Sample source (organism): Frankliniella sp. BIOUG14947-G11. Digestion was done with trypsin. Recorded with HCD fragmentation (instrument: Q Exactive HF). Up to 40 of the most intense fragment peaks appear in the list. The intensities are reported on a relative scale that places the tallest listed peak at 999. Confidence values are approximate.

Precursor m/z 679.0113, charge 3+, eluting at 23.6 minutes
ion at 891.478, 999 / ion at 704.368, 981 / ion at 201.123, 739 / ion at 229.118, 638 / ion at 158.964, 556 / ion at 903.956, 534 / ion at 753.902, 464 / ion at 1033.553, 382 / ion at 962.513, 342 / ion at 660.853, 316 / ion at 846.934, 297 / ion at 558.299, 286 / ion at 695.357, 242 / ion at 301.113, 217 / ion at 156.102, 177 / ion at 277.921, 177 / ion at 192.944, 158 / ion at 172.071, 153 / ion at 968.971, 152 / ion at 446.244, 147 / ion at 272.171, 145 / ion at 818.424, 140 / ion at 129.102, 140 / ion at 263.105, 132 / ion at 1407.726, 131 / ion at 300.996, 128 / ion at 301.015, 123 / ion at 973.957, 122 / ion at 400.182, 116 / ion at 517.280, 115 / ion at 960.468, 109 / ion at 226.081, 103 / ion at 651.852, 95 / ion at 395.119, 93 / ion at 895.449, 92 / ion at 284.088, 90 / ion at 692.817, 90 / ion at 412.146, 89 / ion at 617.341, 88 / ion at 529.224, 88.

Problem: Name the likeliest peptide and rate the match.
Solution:
* VENGEVSSK[Lactyl]AAPVHGTQPR: 90%

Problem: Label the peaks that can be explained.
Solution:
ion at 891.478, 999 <y8+> / ion at 704.368, 981 <y13++> / ion at 201.123, 739 <a2+> / ion at 229.118, 638 <b2+> / ion at 158.964, 556 <none> / ion at 903.956, 534 <y17++> / ion at 753.902, 464 <y14++> / ion at 1033.553, 382 <y10+> / ion at 962.513, 342 <y9+> / ion at 660.853, 316 <y12++> / ion at 846.934, 297 <y16++> / ion at 558.299, 286 <y5+> / ion at 695.357, 242 <y6+> / ion at 301.113, 217 <int. ENG> / ion at 156.102, 177 <none> / ion at 277.921, 177 <none> / ion at 192.944, 158 <none> / ion at 172.071, 153 <int. NG> / ion at 968.971, 152 <none> / ion at 446.244, 147 <y8++> / ion at 272.171, 145 <y2+> / ion at 818.424, 140 <y15++> / ion at 129.102, 140 <none> / ion at 263.105, 132 <none> / ion at 1407.726, 131 <y13+> / ion at 300.996, 128 <none> / ion at 301.015, 123 <none> / ion at 973.957, 122 <none> / ion at 400.182, 116 <b4+> / ion at 517.280, 115 <y10++> / ion at 960.468, 109 <none> / ion at 226.081, 103 <none> / ion at 651.852, 95 <y12-H2O++> / ion at 395.119, 93 <none> / ion at 895.449, 92 <y17-NH3++> / ion at 284.088, 90 <none> / ion at 692.817, 90 <none> / ion at 412.146, 89 <none> / ion at 617.341, 88 <y11++> / ion at 529.224, 88 <b5+>.

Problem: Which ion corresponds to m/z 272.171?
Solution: mz=272.171; ion=y2+; description=the last 2 residues (PR), charge 1+

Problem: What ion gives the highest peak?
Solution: The peak at m/z 891.478 belongs to y8+, i.e. the last 8 residues (PVHGTQPR), charge 1+.

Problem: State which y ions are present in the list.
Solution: y2, y5, y6, y8, y9, y10, y11, y12, y13, y14, y15, y16 and y17.